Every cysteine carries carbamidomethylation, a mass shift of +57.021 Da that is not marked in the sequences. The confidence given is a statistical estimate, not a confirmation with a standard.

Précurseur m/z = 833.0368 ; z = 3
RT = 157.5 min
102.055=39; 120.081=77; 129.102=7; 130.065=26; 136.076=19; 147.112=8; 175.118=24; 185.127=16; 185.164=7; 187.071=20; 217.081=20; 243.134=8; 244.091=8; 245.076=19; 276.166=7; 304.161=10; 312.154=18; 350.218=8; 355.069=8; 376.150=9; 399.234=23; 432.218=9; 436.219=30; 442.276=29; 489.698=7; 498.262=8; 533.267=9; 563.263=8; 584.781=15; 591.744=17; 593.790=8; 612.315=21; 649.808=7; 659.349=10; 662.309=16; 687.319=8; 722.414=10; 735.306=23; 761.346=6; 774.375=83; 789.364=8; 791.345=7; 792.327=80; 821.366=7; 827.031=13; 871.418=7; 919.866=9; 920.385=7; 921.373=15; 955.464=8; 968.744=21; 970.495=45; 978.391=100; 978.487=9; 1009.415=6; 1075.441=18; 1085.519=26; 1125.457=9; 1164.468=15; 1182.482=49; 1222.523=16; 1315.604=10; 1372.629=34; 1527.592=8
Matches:
1. RELPYDPVDTEGFGEGGDMQER: 0.99
Mods: none
Theoretical neutral mass: 2496.0863 Da
Error: +0.9 ppm
Matched intensity: 73%
Backbone bonds with an ion: 17 of 21
Source protein: Nitric oxide-associated protein 1 (NOA1, Q8NC60)
Organism: Homo sapiens
Neutral mass: 2496.089 Da
Order not fixed by the main ion series: R1-L3, P4-Y5, G17-D18
Fragment matches:
102.055,imm. E
120.081,imm. F
136.076,imm. Y
175.118,y(1)
187.071,internal EG
217.081,internal DT
243.134,internal EL
244.091,internal GEG
304.161,y(2)
312.154,internal DPV
376.150,internal PYD
399.234,b(3)
432.218,y(3)
436.219,b(7)++
489.698,y(9)++
563.263,y(4)
584.781,b(10)-H2O++
591.744,y(11)++
593.790,b(10)++
659.349,b(5)
735.306,y(6)
774.375,b(6)
792.327,y(7)
827.031,precursor-H2O+++
871.418,b(7)
919.866,y(17)++
921.373,y(8)
970.495,b(8)
978.391,y(9)
1085.519,b(9)
1125.457,y(10)
1164.468,y(11)-H2O
1182.482,y(11)
1315.604,b(11)
1372.629,b(12)
1527.592,y(14)

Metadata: The sample was taken from Homo sapiens. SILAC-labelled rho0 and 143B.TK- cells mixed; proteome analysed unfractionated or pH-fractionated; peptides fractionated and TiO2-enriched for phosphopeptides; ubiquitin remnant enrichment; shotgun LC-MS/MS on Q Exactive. Experimental condition: material: cells; strain: 143B.TK- and its rho0 derivative (mixed); method: SILAC labelling, Q Exactive; silac mix: rho0 cells versus parental 143B.TK- cells; fraction: pH 3. Note that fragmentation was by HCD.